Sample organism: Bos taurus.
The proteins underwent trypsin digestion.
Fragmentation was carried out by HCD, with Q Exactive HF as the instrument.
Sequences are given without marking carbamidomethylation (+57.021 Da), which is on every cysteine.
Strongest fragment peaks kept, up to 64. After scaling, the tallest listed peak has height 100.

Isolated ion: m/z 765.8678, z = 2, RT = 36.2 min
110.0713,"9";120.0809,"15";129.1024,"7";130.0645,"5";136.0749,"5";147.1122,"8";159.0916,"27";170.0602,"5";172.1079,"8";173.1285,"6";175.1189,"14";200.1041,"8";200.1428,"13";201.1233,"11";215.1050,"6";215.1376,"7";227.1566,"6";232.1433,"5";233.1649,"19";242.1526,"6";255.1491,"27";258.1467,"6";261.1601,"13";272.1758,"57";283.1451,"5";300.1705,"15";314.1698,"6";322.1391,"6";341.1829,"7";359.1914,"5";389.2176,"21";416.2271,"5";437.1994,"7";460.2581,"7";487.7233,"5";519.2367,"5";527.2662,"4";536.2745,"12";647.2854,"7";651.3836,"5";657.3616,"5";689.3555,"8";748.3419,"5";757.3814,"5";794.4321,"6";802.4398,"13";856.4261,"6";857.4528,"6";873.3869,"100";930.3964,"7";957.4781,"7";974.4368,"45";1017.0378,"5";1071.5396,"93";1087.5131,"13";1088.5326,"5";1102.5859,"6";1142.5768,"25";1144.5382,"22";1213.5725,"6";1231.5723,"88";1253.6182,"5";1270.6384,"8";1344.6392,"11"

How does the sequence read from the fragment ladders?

Taking the precursor at m/z 765.8678 with its charge of 2+, we get a neutral mass of 1529.721 Da.

The y-ion series, read from the C-terminus, with a start of 19.018 (water plus a proton):
y1 175.1189: +156.1011 = R
y2 272.1758: +97.0569 = P
y4 519.2367: +247.0609 = possibly C(+57.02) + S
y5 647.2854: +128.0487 = Q
y7 873.3869: +226.1015 = possibly E + P
y8 974.4368: +101.0499 = T
y9 1087.5131: +113.0763 = L/I
y10 1144.5382: +57.0251 = G
y11 1231.5723: +87.0341 = S
y12 1344.6392: +113.0669 = L/I
Subtract the last y ion from the whole peptide (MH+): 186.09 = W

Sequence with mass gaps: WLSGLT[gap 226.1015]Q[gap 247.0609]PR. Each L may be isoleucine.

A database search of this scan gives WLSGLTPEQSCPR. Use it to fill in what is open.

- PE: calculated 226.095, observed 226.1015
- SC(cam): calculated 247.063, observed 247.0609
The whole peptide comes to 1529.730 Da, against 1529.721 measured.

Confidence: 0.99
Ions assigned: W immonium 159.09, internal LS-CO 173.13, y1 175.12, internal LS 201.12, internal LT 215.14, y2-NH3 255.15, internal LSG 258.15, y2 272.18, b2 300.17, internal SGLT 359.19, y7^2+ 437.20, y8^2+ 487.72, y4 519.24, y5 647.29, y7 873.39, y8 974.44, y9 1087.51, y10 1144.54, y11-H2O 1213.57, y11 1231.57, y12 1344.64